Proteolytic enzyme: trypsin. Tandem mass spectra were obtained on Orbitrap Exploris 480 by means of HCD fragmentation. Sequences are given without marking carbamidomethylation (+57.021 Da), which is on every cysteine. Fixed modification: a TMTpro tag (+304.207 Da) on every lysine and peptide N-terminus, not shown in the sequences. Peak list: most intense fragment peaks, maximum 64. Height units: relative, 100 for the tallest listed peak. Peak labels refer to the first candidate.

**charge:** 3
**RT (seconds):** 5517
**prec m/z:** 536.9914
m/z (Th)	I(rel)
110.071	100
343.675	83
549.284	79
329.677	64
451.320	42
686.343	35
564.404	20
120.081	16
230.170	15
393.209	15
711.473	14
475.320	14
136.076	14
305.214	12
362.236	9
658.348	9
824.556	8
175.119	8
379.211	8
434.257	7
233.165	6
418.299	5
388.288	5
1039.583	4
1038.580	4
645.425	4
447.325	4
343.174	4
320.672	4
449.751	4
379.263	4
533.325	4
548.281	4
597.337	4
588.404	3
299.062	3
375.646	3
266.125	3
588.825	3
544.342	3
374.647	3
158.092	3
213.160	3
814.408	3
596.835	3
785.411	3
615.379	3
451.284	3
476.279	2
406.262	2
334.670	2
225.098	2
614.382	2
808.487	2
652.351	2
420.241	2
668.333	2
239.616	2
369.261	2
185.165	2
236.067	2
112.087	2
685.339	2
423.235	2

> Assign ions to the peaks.
y1 +K (451.32) | y2 +I (564.40) | y3 +F (711.47) | y4 +L (824.56) | b1 +E (434.26) | b2 +D (549.28) | b3 +H (686.34) | b3(2+) (343.68) | b4 +V (785.41) | b4(2+) (393.21) | b5(2+) +L (449.75) | b3-18 (668.33) | b3-18(2+) (334.67) | a1 (406.26) | a3 (658.35) | internal VL-28 (185.17) | internal VL (213.16) | H immonium (110.07) | F immonium (120.08) | intact tag (305.21)

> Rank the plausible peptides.
EDHVLFIK (prob. 99%)

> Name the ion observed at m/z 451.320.
m/z 451.320 is labelled y1, which refers to the last residue (K), charge 1+.

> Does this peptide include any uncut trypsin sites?
The peptide contains none.

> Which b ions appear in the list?
b1, b2, b3, b4 and b5.